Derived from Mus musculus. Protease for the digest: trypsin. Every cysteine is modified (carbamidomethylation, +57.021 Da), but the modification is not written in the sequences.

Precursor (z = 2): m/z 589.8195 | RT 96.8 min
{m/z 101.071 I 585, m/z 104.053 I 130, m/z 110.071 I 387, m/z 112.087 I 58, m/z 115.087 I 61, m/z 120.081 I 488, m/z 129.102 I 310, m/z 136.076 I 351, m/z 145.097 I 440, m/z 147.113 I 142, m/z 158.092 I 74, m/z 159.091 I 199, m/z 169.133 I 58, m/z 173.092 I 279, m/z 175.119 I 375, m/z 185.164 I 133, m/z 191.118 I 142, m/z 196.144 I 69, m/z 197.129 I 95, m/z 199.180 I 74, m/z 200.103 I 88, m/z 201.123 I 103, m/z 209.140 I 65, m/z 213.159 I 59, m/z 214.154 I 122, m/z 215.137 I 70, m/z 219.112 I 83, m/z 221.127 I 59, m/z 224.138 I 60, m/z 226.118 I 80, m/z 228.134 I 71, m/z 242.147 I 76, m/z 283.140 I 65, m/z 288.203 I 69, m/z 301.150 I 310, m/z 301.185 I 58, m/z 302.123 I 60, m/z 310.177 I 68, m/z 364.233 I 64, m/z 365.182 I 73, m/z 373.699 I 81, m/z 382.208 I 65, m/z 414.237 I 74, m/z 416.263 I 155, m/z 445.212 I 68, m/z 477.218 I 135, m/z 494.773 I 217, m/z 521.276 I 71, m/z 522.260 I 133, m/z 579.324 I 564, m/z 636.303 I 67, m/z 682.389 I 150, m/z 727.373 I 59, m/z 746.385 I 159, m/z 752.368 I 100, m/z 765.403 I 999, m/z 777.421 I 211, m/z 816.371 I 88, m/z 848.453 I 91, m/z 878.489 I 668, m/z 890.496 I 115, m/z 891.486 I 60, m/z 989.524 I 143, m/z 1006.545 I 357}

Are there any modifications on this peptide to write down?
No, nothing to report.

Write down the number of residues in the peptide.
9 residues long.

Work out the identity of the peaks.
101.071 Imm-Q
112.087 Imm-R-NH3
136.076 Imm-Y
145.097 a2+
158.092 y1-NH3+
159.091 Imm-W
173.092 b2+
175.119 y1+
200.103 int AQ
283.140 b3-H2O+
288.203 y2+
301.150 b3+
414.237 b4+
416.263 y3+
579.324 y4+
765.403 y5+
878.489 y6+
989.524 y7-NH3+
1006.545 y7+

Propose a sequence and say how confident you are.
TAQLWYQLR
Confidence: high, 99%